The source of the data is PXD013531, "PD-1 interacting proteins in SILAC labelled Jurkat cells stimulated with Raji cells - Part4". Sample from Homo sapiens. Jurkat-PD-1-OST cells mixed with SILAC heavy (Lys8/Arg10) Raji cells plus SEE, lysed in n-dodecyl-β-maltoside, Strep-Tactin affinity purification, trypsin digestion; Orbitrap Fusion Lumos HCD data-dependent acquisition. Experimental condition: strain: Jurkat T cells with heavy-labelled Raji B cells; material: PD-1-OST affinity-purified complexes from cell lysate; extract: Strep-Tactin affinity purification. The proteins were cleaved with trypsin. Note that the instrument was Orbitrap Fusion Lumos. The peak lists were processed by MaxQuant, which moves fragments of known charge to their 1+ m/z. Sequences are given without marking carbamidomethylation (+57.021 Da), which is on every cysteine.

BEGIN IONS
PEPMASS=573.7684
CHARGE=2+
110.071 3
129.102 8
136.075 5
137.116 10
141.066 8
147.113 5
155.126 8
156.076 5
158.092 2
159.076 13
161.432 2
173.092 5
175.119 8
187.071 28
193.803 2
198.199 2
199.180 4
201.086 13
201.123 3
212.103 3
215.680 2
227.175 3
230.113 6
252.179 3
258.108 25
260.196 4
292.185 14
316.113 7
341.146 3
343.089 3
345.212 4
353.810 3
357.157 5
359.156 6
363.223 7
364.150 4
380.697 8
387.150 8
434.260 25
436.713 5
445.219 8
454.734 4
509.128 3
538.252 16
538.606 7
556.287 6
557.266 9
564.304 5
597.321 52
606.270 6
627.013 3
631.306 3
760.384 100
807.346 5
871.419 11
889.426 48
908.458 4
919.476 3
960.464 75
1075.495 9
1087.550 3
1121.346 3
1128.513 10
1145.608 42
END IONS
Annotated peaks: 155.126 (y1 +K[+8.0142]), 292.185 (y2 +H), 363.223 (y3 +A), 434.260 (y4 +A), 597.321 (y5 +Y), 760.384 (y6 +Y), 380.697 (y6++), 889.426 (y7 +E), 445.219 (y7++), 960.464 (y8 +A), 1075.495 (y9 +D), 538.252 (y9++), 187.071 (b2 +AD), 258.108 (b3 +A), 387.150 (b4 +E), 137.116 (y1-H2O), 345.212 (y3-H2O), 871.419 (y7-H2O), 159.076 (a2), 230.113 (a3), 359.156 (a4), 173.092 (int. AE-CO), 201.086 (int. AE), 316.113 (int. DAE), 364.150 (int. AEY), 110.071 (Imm-H), 136.075 (Imm-Y)
Best candidate: ADAEYYAAHK[+8.0142]
ID confidence: firm, 99%
Modified residues: a heavy SILAC label on K10 | Molecular formula: C45[13C]6H71N11[15N]2O17 | Theoretical neutral mass: 1145.5233 Da | Intensity explained: 72% | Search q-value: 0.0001 | Source protein: Erlin-1 (ERLIN1, O75477) | Protein positions: 260-269